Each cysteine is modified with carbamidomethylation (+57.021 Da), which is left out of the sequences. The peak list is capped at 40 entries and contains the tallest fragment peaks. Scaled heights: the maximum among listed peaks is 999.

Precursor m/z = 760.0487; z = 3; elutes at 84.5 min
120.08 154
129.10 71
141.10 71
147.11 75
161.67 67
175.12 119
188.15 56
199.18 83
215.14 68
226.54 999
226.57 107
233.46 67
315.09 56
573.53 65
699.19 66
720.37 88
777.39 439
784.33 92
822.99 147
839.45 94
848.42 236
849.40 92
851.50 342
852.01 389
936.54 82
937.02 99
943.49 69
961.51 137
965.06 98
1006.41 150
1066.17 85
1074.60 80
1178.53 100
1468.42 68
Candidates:
#1 TLNDNGFEDVVIIAGTGAQSTR: 0.90
Mass error: +0.2 ppm
Share of listed intensity explained: 31%
Protein match: Dihydrodipicolinate synthetase (FOMPIDRAFT_1059824, S8EDV2)
Order taken from the database: T1-L2, N3-D9, T16-T21
Peak annotations:
| m/z | ion |
|---|---|
| 120.08 | immonium F |
| 175.12 | y1 |
| 215.14 | b2 |
| 720.37 | y7 |
| 777.39 | y8 |
| 848.42 | y9 |
| 943.49 | y10-H2O |
| 961.51 | y10 |
| 1006.41 | b9 |
| 1074.60 | y11 |

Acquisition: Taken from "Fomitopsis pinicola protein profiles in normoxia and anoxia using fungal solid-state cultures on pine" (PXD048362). Organism of origin: Fomitopsis pinicola. Digestion enzyme: trypsin. Data acquired on Orbitrap Exploris 480.